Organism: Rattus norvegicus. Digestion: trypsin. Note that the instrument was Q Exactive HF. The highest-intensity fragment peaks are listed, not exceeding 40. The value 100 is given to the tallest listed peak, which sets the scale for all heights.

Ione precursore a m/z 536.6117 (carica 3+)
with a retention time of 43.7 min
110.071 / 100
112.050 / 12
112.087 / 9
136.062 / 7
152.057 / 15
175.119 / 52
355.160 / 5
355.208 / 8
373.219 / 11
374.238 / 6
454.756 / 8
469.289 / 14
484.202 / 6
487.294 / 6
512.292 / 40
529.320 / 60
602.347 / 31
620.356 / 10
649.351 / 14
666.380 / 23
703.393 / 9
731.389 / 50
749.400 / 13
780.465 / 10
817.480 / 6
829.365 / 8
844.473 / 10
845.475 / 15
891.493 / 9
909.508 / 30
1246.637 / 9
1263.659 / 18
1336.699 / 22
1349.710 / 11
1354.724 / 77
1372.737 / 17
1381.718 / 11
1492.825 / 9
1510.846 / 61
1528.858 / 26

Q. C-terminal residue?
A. That is arginine (R).

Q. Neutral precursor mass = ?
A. By the relation M = (m/z − 1.00728) × 3, M is 1606.813 Da.

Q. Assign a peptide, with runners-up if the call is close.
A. [+304.2071]-S[+79.9663]LDEIHPTRR - 99%

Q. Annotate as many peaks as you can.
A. imm(H) (110.071), y4 (529.320), y1 (175.119), b4-98 (731.389), y4-17 (512.292), b3-98 (602.347), y5 (666.380), y5-17 (649.351), b5-98 (844.473), imm(R-17) (112.087), y7^2 (454.756), b4 (829.365), int PTR (355.208)

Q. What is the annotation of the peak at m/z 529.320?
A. What appears at m/z 529.320 is y4, namely the last 4 residues (PTRR), charge 1+.

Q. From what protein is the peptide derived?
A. Regulating synaptic membrane exocytosis protein 1 (Rims1, Q9JIR4), residues 991 to 1000.

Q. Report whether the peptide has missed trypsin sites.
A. 1, C-terminal to R9.